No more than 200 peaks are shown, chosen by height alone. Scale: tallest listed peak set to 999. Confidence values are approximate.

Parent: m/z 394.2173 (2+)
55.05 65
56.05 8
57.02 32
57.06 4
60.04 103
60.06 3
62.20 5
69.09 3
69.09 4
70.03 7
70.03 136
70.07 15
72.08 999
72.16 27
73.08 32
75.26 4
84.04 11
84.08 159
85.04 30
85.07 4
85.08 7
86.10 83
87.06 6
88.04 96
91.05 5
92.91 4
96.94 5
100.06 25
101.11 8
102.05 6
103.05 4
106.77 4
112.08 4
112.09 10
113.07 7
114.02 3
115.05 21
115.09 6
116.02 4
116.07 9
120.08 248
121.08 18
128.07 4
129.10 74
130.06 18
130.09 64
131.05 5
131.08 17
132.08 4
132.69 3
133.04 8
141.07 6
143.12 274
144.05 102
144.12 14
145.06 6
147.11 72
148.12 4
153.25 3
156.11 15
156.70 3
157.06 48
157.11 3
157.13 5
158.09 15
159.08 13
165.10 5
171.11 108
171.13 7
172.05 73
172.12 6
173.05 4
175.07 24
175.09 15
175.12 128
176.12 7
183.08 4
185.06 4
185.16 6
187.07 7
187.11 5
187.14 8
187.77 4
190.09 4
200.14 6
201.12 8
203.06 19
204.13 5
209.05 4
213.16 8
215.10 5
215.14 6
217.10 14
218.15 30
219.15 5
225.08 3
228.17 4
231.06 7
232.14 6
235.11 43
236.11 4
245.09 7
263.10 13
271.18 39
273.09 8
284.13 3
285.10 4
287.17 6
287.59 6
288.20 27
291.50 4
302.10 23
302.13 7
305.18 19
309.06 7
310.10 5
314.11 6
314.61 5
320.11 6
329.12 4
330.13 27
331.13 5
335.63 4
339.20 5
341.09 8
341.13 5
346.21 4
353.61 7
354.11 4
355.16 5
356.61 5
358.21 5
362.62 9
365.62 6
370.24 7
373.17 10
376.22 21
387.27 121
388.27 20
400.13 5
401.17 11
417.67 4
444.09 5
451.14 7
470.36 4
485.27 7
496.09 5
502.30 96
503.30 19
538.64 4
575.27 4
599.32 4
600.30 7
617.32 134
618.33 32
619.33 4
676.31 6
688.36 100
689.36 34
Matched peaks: 72.08 is immonium V, 143.12 is a_2, 617.32 is y_5, 175.12 is y_1, 387.27 is y_3, 171.11 is b_2, 688.36 is y_6, 88.04 is immonium D, 502.30 is y_4, 86.10 is immonium L/I, 271.18 is y_2-NH3, 689.36 is y_6+i, 618.33 is y_5+i, 73.08 is immonium V+i, 330.13 is internal-DDV, 288.20 is y_2, 302.10 is internal-ADD, 388.27 is y_3+i, 203.06 is internal-DD-CO, 503.30 is y_4+i, 158.09 is y_1-NH3, 144.12 is a_2+i, 159.08 is internal-AD-CO, 401.17 is b_4, 373.17 is a_4, 112.09 is immonium R-NH3, 213.16 is internal-VL, 176.12 is y_1+i, 231.06 is internal-DD, 370.24 is y_3-NH3, 485.27 is y_4-NH3, 600.30 is y_5-NH3, 187.07 is internal-AD, 172.12 is b_2+i, 185.16 is internal-VL-CO, 331.13 is internal-DDV+i, 187.11 is internal-DV-CO, 215.10 is internal-DV, 599.32 is y_5-H2O, 619.33 is y_5+2i, 157.11 is y_1-H2O
Best match: VADDVLR
Probability correct: 99%
Elemental formula: C33H58N10O12
Theoretical neutral mass: 786.4236 Da
Mass error: -4.5 ppm
Intensity explained: 56%
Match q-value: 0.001
From protein: Cell division protein FtsZ (ftsZ, A0A0K2G883)
Protein positions: 185-191
Protein's organism: Nitrospira moscoviensis
Measured neutral mass: 786.420 Da
Stretches of unproven order: none

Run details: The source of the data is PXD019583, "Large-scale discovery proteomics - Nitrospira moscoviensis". Material from Nitrospira moscoviensis was analysed. Sample conditions: run type: fraction series; strain: M-1; genome: NZ_CP011801.1; material: cells; medium: NOB mineral salts medium with nitrite; setting: membrane bioreactor, steady state; extract: soluble protein fraction, high pH reversed-phase fractionated; fraction: high pH fraction 1. For digestion, trypsin was used. Instrument | Q Exactive.